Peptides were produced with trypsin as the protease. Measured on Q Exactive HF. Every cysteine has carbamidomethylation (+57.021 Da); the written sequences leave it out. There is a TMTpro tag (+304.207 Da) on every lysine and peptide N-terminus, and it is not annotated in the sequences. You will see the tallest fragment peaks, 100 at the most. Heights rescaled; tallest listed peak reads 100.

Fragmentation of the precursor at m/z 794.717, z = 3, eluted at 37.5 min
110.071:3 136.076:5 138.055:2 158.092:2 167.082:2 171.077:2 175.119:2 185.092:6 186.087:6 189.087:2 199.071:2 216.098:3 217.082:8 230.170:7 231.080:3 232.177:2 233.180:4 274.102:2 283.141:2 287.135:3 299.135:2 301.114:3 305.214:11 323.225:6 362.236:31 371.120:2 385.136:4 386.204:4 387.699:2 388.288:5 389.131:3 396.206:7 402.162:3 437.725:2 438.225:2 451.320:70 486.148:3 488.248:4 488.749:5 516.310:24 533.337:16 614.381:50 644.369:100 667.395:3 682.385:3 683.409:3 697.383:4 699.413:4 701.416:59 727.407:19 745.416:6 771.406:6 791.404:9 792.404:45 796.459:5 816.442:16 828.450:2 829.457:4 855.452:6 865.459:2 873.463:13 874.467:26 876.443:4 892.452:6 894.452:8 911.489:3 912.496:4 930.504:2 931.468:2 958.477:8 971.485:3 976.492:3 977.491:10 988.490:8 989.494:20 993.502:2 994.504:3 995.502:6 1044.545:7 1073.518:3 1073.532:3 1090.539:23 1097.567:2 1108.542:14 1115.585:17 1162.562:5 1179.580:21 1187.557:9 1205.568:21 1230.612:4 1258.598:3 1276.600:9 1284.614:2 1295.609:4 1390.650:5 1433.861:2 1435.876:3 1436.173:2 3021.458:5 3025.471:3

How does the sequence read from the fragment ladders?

Taking the precursor at m/z 794.717 with its charge of 3+, we get a neutral mass of 2381.129 Da.

From the C-terminus, the y series, with water plus one proton (19.018) as its origin:
y1 451.320: +432.302 = K(+304.21)
y2 614.381: +163.061 = Y
y3 701.416: +87.035 = S
y4 816.442: +115.026 = D
y5 873.463: +57.021 = G
y6 988.490: +115.027 = D
Interval from the last y ion to the full peptide (MH+): 1393.65 = a gap (residues unknown)

Series: b; read from: N-terminus; start: a proton (1.007):
b1 362.236: +361.229 = G with the terminal +304.21
b3 516.310: +154.074 = possibly G + P (order not shown)
b4 644.369: +128.059 = Q
b5 791.404: +147.035 = M(+15.99)
b6 892.452: +101.048 = T
b7 993.502: +101.050 = T

b 993.502 plus y 988.490 differs from the neutral mass plus two protons by 401.15 = a gap (residues unknown)

That gives G{154.074}QM[Oxidation]TT{401.15}DGDSYK; these steps do not settle the rest.

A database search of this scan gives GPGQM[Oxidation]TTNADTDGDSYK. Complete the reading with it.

The gap of 154.074 is PG, calculated 154.074.
The gap of 401.15 is NADT, calculated 401.155.
Calculated mass 2381.130 Da; observed 2381.129 Da.

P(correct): 0.99
Ions assigned:
451.32  y1
614.38  y2
701.42  y3
816.44  y4
873.46  y5
988.49  y6
362.24  b1
516.31  b3
644.37  b4
791.40  b5
892.45  b6
993.50  b7
683.41  y3-H2O
855.45  y5-H2O
727.41  b5-CH4SO
828.45  b6-CH4SO
158.09  GQ-CO internal
186.09  GQ internal
189.09  DT-CO internal
199.07  DT-H2O internal
216.10  TN internal
217.08  DT internal
274.10  TDG internal
283.14  PGQ internal
287.14  TNA internal
301.11  NAD internal
389.13  DTDG internal
402.16  TNAD internal
136.08  Y immonium
305.21  tag ion